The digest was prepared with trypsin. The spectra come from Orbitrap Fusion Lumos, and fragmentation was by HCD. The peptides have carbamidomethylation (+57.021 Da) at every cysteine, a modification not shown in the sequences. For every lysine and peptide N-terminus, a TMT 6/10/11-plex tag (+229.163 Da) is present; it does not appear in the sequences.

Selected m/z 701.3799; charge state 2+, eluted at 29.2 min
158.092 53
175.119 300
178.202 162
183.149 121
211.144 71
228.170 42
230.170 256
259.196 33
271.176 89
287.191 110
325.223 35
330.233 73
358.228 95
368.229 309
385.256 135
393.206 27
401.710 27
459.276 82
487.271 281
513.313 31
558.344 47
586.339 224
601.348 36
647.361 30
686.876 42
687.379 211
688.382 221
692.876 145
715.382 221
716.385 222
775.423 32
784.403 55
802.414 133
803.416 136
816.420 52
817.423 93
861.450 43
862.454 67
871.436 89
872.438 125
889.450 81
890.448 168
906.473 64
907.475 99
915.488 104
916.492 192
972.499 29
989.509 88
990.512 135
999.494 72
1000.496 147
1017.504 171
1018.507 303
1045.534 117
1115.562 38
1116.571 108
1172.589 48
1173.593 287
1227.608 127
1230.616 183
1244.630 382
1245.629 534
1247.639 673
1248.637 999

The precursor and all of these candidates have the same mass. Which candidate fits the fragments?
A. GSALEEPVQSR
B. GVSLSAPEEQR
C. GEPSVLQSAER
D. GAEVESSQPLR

D: GAEVESSQPLR. b and y ions with a match: 8 for A, 3 for B, 3 for C and 15 for D.

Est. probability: 99%
Ion assignments: 158.09 [y1-NH3], 175.12 [y1], 230.17 [tag ion], 259.20 [a1], 271.18 [y2-NH3], 287.19 [b1], 330.23 [a2], 358.23 [b2], 368.23 [y3-NH3], 385.26 [y3], 459.28 [a3], 487.27 [b3], 513.31 [y4], 558.34 [a4], 586.34 [b4], 687.38 [y6], 715.38 [b5], 784.40 [b6-H2O], 802.41 [b6], 803.42 [b6 13C], 816.42 [y7], 861.45 [a7], 871.44 [b7-H2O], 889.45 [b7], 915.49 [y8], 989.51 [a8], 999.49 [b8-H2O], 1017.50 [b8], 1115.56 [y10]